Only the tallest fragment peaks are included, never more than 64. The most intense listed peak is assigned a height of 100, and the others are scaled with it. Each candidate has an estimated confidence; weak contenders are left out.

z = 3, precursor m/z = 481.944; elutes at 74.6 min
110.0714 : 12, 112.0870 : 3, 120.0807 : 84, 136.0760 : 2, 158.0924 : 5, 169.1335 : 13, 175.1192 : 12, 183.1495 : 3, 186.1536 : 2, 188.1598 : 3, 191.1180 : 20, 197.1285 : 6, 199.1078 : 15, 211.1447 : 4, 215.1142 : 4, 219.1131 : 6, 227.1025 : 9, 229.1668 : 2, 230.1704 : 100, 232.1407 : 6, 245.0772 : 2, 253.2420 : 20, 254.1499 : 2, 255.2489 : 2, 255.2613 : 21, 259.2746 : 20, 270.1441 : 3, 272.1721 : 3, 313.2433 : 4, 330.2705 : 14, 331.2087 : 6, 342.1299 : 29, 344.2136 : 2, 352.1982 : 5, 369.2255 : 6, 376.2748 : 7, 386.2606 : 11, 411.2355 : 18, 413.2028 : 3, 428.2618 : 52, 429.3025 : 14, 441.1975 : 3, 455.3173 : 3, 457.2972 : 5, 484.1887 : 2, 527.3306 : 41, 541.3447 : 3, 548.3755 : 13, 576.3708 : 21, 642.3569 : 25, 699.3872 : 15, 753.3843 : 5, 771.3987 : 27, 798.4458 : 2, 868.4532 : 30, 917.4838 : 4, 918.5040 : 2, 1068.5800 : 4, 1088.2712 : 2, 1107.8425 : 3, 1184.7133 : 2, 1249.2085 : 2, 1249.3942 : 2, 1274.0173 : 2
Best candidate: FAK[TMT6plex]PEDVPVGR
P(correct): 0.99
PTMs: a TMT 6/10/11-plex tag on K3; Theoretical neutral mass: 1442.8085 Da; Share of listed intensity explained: 76%; Backbone bonds with an ion: 9 of 10; Taxon: Mytilus galloprovincialis
Annotated peaks:
mz,ion
112.09,Imm-R-NH3
120.08,Imm-F
158.09,y1-NH3
169.13,internal VP-CO
175.12,y1
191.12,a2
197.13,internal VP
199.11,internal PE-CO
215.11,y2-NH3
219.11,b2
227.10,internal PE
230.17,cleaved tag
232.14,y2
245.08,internal ED
254.15,internal PVG
331.21,y3
342.13,internal PED
411.24,y4-NH3
428.26,y4
429.30,internal AK[TMT6plex]
441.20,internal PEDV
455.32,internal K[TMT6plex]P
527.33,y5
548.38,a3
576.37,b3
642.36,y6
699.39,internal K[TMT6plex]PED
753.38,y7-H2O
771.40,y7
868.45,y8

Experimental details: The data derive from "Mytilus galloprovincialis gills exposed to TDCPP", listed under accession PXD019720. In terms of species, the sample is from Mytilus galloprovincialis. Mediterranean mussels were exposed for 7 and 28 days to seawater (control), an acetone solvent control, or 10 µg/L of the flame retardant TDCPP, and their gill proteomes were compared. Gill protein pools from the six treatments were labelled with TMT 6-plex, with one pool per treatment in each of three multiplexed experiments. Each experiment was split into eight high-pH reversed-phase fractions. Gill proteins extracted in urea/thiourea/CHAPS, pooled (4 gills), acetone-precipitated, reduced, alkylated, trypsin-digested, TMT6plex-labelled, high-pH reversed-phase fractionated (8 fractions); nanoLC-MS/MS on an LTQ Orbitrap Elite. Sample conditions: run type: fraction series; material: gills; mixed conditions: control, solvent control (acetone) and TDCPP 10 µg/L at 7 and 28 days; extract: high pH reversed-phase peptide fraction; fraction: fraction 3. Enzymatic digestion was performed using trypsin. Instrument | LTQ Orbitrap Elite.